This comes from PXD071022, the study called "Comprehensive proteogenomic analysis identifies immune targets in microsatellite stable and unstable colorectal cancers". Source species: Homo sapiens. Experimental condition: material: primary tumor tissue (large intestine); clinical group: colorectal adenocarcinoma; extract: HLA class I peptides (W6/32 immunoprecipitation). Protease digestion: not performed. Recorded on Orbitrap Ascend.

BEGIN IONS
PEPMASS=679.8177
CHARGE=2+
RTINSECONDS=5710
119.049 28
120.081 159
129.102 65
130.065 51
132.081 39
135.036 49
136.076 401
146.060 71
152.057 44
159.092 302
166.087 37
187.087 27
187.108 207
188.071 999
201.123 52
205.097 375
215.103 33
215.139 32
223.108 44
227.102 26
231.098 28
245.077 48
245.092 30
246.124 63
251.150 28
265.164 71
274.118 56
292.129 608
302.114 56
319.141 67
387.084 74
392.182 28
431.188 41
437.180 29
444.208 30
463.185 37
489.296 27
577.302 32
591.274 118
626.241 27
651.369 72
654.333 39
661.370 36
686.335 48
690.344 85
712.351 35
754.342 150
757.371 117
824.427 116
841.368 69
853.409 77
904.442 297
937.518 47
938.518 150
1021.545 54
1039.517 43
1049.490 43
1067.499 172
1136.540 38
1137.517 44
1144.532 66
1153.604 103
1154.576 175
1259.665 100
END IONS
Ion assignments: 205.097 (y1), 292.129 (y2), 1144.532 (y9), 215.103 (b2), 686.335 (b6), 757.371 (b7), 904.442 (b8), 1067.499 (b9), 187.087 (y1-18), 274.118 (y2-18), 437.180 (y3-18), 444.208 (b8-17^2), 1049.490 (b9-18), 1137.517 (b10-17), 187.108 (a2), 1039.517 (a9), 245.077 (ED internal), 463.185 (EDAF internal), 120.081 (immonium F), 136.076 (immonium Y), 159.092 (immonium W)
Putative peptide: DVVKEDAFYSW 99%
Elemental formula: C64H87N13O20; Mass error: +1.3 ppm; Intensity explained: 47%; Backbone bonds with an ion: 6 of 10; Protein's organism: Homo sapiens; Measured neutral mass: 1357.621 Da